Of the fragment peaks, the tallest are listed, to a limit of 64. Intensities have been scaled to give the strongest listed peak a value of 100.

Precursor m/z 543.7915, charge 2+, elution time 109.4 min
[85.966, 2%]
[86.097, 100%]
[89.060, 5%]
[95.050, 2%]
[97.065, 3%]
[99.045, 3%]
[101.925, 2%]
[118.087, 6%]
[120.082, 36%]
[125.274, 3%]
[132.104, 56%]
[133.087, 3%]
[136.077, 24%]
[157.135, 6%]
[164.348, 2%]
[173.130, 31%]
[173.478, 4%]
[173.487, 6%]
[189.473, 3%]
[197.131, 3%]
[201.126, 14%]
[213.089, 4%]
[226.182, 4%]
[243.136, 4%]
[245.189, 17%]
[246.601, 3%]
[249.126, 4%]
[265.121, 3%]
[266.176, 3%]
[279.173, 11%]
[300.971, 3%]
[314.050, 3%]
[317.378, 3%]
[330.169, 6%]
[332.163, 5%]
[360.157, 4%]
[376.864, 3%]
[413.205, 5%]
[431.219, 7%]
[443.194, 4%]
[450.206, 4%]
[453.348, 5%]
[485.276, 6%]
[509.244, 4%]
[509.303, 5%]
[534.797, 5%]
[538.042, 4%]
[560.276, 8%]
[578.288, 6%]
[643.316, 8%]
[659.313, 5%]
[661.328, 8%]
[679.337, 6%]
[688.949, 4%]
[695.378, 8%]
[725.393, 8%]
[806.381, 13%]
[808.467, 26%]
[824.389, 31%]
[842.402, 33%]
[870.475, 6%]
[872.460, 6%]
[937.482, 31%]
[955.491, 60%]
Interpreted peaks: 132.104 = y1 +L; 245.189 = y2 +L; 509.303 = y4 +TY; 201.126 = b2 +SL; 330.169 = b3 +E; 431.219 = b4 +T; 578.288 = b5 +F; 679.337 = b6 +T; 842.402 = b7 +Y; 955.491 = b8 +L; 413.205 = b4-H2O; 560.276 = b5-H2O; 661.328 = b6-H2O; 824.389 = b7-H2O; 937.482 = b8-H2O; 173.130 = a2; 243.136 = int(LE); 249.126 = int(TF); 265.121 = int(TY); 86.097 = imm(L/I); 120.082 = imm(F); 136.077 = imm(Y)
Match: SLETFTYLL, probability 0.99
Calculated monoisotopic mass: 1085.5645 Da | Protein match: Serine/threonine-protein phosphatase 6 catalytic subunit (PPP6C, O00743) | Taxon: Homo sapiens | Observed mass: 1085.568 Da

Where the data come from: Sample species: Homo sapiens. Conditions of this sample: run type: fraction series; strain: SK-N-MC expressing HLA-A*02:01; material: cells; health: Ewing sarcoma; treatment: untreated; extract: HLA class I peptides (bb7.2 immunoprecipitation); fraction: 3. A protease was not used on the sample before the peptides were measured. The mass spectrometer used for acquisition was Orbitrap Fusion.